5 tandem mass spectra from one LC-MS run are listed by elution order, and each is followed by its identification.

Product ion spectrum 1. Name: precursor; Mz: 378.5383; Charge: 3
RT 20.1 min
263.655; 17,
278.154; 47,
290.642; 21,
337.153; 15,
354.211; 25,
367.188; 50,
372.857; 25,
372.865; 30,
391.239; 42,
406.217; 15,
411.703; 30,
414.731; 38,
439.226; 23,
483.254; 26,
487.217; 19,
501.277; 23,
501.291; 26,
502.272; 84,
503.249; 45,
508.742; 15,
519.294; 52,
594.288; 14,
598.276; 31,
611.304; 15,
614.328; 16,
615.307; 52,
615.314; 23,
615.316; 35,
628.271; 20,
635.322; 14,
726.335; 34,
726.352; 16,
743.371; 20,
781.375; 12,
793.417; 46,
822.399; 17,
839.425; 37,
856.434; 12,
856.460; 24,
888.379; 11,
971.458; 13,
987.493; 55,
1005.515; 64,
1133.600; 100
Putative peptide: KKNEDQLMK (high, 95%)
Peak labels:
ion	m/z
y2+	278.154
b3-NH3+	354.211
parent-NH3+++	372.865
y3+	391.239
b4-NH3+	483.254
int(KNED)	487.217
y4-NH3+	502.272
y8++	503.249
y4+	519.294
b5-NH3+	598.276
b5+	615.307
b6-NH3+	726.335
b6+	743.371
b7-NH3+	839.425
b7+	856.460
b8+	987.493
y8+	1005.515
parent+	1133.600

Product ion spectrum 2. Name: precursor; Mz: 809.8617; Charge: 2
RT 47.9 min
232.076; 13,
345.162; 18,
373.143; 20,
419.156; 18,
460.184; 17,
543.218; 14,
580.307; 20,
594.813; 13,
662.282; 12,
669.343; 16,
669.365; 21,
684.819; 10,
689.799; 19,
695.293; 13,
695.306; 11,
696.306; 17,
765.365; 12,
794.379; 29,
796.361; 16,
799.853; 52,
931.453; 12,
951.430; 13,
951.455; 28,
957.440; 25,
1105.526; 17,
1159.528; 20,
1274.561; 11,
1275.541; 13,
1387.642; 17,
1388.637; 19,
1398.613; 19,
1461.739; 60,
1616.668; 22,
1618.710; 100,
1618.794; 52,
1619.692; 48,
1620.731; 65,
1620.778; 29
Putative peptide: C(cam)AIDTTYVTEC(cam)SAK (high, 90%)
Peak labels:
ion	m/z
b2+	232.076
b3+	345.162
b4+	460.184
b5-H2O+	543.218
b6+	662.282
y6+	695.306
y7+	794.379
y8+	957.440
y10+	1159.528
y11+	1274.561
y12+	1387.642
y12+ isotope	1388.637
parent+	1618.710

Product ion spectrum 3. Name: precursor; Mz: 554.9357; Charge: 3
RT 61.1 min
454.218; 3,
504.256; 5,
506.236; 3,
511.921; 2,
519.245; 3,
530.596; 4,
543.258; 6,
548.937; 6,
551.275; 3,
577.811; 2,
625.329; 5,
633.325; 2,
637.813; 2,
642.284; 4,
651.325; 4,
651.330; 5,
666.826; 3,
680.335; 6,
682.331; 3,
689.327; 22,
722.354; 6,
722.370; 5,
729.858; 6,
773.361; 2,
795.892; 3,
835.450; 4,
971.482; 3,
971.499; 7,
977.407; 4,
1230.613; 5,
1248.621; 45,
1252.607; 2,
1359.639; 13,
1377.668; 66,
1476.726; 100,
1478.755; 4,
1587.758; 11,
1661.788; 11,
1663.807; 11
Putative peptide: GEVEFEHIAFHYGK (very high, 99%)
Peak labels:
ion	m/z
y4+	504.256
parent-H2O+++	548.937
y9++	551.275
y5+	651.325
y11-H2O++	680.335
y11++	689.327
y6+	722.354
y12-H2O++	729.858
y7+	835.450
y10-H2O+	1230.613
y10+	1248.621
y11-H2O+	1359.639
y11+	1377.668
y12+	1476.726
y13-H2O+	1587.758

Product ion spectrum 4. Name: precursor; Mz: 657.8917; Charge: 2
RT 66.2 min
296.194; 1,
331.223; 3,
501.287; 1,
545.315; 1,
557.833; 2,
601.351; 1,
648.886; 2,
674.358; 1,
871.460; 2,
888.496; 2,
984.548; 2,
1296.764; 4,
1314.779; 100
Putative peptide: ISLITLEVDRR (high, 90%)
Peak labels:
ion	m/z
b3-H2O+	296.194
y2+	331.223
y8++	501.287
y4+	545.315
y9++	557.833
y10++	601.351
parent-H2O++	648.886
y5+	674.358
y7-NH3+	871.460
y7+	888.496
b9+	984.548
parent+	1314.779

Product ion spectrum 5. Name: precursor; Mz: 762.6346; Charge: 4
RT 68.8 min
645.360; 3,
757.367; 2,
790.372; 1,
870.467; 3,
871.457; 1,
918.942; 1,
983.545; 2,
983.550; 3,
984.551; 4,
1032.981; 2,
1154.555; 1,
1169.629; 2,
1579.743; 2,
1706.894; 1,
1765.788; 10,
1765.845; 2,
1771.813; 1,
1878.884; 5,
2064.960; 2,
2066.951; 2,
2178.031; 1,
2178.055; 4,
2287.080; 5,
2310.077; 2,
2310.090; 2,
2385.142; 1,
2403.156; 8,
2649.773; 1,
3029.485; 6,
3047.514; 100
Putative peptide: KAGSTTVPQIWIGETHVGGC(cam)DDLHALER (high, 90%)
Peak labels:
ion	m/z
b7+	645.360
y14++	790.372
b9+	870.467
b10+	983.550
b10+ isotope	984.551
y18++	1032.981
b11+	1169.629
y14+	1579.743
b16+	1706.894
y16+	1765.788
y17+	1878.884
y18+	2064.960
y19+	2178.031
b22+	2310.077
y21-H2O+	2385.142
y21+	2403.156
parent+	3047.514

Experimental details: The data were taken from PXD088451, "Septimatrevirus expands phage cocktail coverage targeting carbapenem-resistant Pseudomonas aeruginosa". Septimatrevirus and Pbunavirus phages were isolated and characterized for host range against carbapenem-resistant Pseudomonas aeruginosa, cytotoxicity and cocktail stability. Proteomics was used to characterize a purified phage preparation (virion proteins); a single run is deposited. Proteins extracted in SDT buffer at 95°C, FASP digestion with trypsin, peptides extracted with formic acid/acetonitrile into PEG-preloaded vials; nanoLC (RSLC, 2-column, 108 min) DDA on timsTOF HT. Digest: trypsin. Mass spectrometer used: timsTOF HT.